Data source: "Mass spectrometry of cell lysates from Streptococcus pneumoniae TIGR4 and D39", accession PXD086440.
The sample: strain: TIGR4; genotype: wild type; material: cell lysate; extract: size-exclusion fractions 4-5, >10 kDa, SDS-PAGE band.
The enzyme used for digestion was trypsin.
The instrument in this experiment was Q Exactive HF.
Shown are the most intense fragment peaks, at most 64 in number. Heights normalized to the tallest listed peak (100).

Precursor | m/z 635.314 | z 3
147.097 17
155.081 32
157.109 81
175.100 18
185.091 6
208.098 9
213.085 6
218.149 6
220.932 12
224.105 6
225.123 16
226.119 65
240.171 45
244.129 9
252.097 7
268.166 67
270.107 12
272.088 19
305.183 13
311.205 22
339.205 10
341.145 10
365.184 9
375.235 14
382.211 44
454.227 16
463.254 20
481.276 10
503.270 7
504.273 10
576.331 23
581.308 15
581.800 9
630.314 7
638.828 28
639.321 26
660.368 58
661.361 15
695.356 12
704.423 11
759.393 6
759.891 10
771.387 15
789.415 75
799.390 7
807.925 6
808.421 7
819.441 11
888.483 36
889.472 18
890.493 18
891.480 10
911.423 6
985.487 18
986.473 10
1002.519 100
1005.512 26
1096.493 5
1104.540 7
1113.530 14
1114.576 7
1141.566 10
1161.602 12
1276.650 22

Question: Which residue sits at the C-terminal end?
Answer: Lysine, written K.

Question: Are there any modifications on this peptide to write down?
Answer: Yes. To be listed: deamidation on N8.

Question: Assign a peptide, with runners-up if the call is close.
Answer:
1. SSDPGALN[+0.9840]GVDADKLSASAK (0.99)

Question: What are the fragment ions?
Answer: int. PGA = 226.119, y13^2 = 638.828, y10 = 1005.512, y6 = 576.331, y13 = 1276.650, y5 = 463.254, b3-H2O = 272.088, y9 = 890.493, int. PGALN[+0.9840] = 454.227, y12^2 = 581.308, y3 = 305.183, y14^2 = 695.356, y12 = 1161.602, int. DPG = 270.107, y7 = 704.423, y8 = 819.441, int. DPGA = 341.145, y17^2 13C = 808.421, y13-NH3^2 = 630.314, y10^2 = 503.270, y17^2 = 807.925, y2 = 218.149, y16^2 = 759.393

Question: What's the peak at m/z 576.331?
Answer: m/z 576.331 is labelled y6, which refers to the last 6 residues (LSASAK), charge 1+.